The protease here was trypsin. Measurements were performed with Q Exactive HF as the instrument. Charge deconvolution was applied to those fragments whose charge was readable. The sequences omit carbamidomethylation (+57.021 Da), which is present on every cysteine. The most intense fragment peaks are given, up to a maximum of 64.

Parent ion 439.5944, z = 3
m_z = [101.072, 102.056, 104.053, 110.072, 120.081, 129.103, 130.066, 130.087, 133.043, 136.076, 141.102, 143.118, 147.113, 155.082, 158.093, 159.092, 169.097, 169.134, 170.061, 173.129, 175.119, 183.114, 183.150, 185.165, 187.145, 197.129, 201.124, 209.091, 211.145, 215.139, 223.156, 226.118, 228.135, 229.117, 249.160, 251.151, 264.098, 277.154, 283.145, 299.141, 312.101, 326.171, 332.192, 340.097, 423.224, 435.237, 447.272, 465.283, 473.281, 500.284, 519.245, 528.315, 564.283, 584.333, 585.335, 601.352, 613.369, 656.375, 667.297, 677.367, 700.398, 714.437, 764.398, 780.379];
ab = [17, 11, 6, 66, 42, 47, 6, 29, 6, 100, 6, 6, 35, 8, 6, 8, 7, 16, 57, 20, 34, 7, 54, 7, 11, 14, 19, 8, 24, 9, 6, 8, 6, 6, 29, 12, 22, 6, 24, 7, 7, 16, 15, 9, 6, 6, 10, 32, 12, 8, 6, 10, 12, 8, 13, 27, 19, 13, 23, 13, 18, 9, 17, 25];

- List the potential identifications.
  1) HLTLPVAGPVGAGK (prob. 99%)

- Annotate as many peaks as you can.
  - y1 +K, 147.113
- y4 +GAG, 332.192
- y6 +PV, 528.315
- y7 +G, 585.335
- y8 +A, 656.375
- b2 +HL, 251.151
- b4 +TL, 465.283
- y1-H2O, 129.103
- y1-NH3, 130.087
- b4-H2O, 447.272
- b7-H2O, 714.437
- a2, 223.156
- int(AGP), 226.118
- int(VAG), 228.135
- H immonium, 110.072

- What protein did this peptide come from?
  ATP-binding protein (SRIMR7_26310, A0ABY3Z830), residues 26 to 39.

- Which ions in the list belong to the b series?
  b2 and b4.